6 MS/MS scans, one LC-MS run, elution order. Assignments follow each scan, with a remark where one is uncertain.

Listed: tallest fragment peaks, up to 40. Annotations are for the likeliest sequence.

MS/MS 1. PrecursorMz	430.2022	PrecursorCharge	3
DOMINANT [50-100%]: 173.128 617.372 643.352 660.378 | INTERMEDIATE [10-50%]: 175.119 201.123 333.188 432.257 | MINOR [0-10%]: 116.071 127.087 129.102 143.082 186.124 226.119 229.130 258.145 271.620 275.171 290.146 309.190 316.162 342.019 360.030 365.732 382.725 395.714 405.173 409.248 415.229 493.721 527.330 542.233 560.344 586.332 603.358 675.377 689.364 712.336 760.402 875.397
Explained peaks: 175.119 [y1] | 290.146 [y2] | 875.397 [y7] | 712.336 [y6] | 258.145 [a3] | 542.233 [y4] | 493.721 [y8-NH3++] | 271.620 [y4++] | 405.173 [y3]
Candidate peptides:
- STPQYGIHDDR: 90%
Formula: C54H81N17O20; Intensity explained: 8%; Cleavages seen: 6 of 10; Neutral mass: 1287.585 Da

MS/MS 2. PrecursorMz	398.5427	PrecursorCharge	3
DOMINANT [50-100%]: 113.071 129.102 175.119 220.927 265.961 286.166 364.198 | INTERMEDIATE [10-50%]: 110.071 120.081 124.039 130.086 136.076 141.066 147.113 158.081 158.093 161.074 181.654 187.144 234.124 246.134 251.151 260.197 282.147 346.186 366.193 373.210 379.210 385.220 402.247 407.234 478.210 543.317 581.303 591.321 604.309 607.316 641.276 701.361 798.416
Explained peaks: 175.119 [y1] | 798.416 [y7] | 110.071 [immonium H] | 402.247 [y3] | 701.361 [y6] | 158.093 [y1-NH3] | 604.309 [y5] | 385.220 [y3-NH3] | 282.147 [internal-PPS]
Candidate peptides:
- GSLHPPSDQVR as its M+1 isotope: 99%
Formula: C50H81N17O17; Intensity explained: 21%; Cleavages seen: 5 of 10; Neutral mass: 1192.606 Da (M+1 peak)

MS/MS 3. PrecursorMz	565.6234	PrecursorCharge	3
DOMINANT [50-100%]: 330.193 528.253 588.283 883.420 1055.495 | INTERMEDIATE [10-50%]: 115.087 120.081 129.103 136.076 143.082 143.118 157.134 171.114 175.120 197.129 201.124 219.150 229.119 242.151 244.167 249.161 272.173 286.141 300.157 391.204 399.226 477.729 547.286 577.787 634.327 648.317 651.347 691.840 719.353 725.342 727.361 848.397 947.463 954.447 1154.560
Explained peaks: 1055.495 [y10] | 588.283 [y5] | 883.420 [y8] | 528.253 [y10++] | 727.361 [y14++] | 954.447 [y9] | 577.787 [y11++] | 691.840 [y13++] | 201.124 [internal-VT] | 242.151 [b3] | 300.157 [internal-ADL] | 286.141 [internal-VAD] | 229.119 [internal-DL] | 115.087 [a2] | 1154.560 [y11] | 634.327 [y12++] | 725.342 [y6] | 143.082 [b2] | 477.729 [y9++] | 244.167 [y2] | 143.118 [internal-AV-CO] | 171.114 [internal-AV] | 399.226 [internal-VADL] | 129.103 [y1-H2O]
Candidate peptides:
- AAVADLVTAGTHPSC[+57.0215]PK: 99%
Formula: C72H119N21O24S; Intensity explained: 68%; Cleavages seen: 11 of 16; Neutral mass: 1693.848 Da

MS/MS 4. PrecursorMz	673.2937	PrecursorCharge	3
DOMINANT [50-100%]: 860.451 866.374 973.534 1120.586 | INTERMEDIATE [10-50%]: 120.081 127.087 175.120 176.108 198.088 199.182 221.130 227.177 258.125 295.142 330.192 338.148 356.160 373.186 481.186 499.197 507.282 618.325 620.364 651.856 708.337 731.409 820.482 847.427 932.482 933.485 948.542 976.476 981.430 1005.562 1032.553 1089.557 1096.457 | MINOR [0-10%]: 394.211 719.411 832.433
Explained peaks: 866.374 [y16++] | 120.081 [immonium F] | 198.088 [b3-H2O] | 175.120 [y1]
Candidate peptides:
- GSAAPVDSNADAGGFDQFNR with a sodium ion in place of a proton (+21.982 Da); the site is not settled: 35%
Neutral mass: 2016.859 Da

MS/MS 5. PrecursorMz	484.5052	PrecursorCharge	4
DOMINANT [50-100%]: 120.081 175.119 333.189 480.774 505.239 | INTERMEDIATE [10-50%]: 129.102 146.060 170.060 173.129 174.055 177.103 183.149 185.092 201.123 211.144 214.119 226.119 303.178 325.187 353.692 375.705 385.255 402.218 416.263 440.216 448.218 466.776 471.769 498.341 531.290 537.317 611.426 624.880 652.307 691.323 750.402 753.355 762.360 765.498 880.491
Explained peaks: 505.239 [y5] | 120.081 [immonium F] | 333.189 [y3] | 175.119 [y1] | 652.307 [y6] | 880.491 [b8] | 214.119 [b2] | 753.355 [y7] | 448.218 [y4] | 440.216 [internal-PQVD] | 226.119 [internal-PQ] | 325.187 [b6-NH3++]
Candidate peptides:
- VNVKPQVDLWTFGDTGR as its M+3 isotope: 90%
Formula: C87H134N24O26; Intensity explained: 43%; Cleavages seen: 8 of 16; Neutral mass: 1933.992 Da (M+3 peak)

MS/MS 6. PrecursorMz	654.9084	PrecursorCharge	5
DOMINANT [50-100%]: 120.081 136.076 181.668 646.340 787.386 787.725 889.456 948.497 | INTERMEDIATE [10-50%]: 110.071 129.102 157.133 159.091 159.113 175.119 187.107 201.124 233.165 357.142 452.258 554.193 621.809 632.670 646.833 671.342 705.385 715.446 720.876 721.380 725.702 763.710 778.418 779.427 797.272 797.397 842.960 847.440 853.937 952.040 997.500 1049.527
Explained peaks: 646.340 [y11-H2O++] | 787.725 [y20+++ isotope] | 120.081 [immonium F] | 136.076 [immonium Y] | 948.497 [y16++] | 787.386 [y20+++] | 175.119 [y1] | 632.670 [y16+++] | 778.418 [y13++] | 997.500 [y17-NH3++] | 797.272 [b8] | 646.833 [y11-NH3++] | 554.193 [b5] | 763.710 [y19+++] | 110.071 [immonium H]
Candidate peptides:
- M[+15.9949]GSFDAGDIADYDPDKFVALC[+57.0215]SERPAIHR as its M+1 isotope: 85%
Formula: C141H213N39O47S2; Intensity explained: 48%; Cleavages seen: 7 of 28; Neutral mass: 3269.506 Da (M+1 peak)

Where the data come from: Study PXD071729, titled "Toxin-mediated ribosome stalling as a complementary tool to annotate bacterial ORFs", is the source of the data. In terms of species, the sample is from Mycobacterium tuberculosis H37Rv. The digesting enzyme was trypsin. Mass spectrometer used: Orbitrap Eclipse.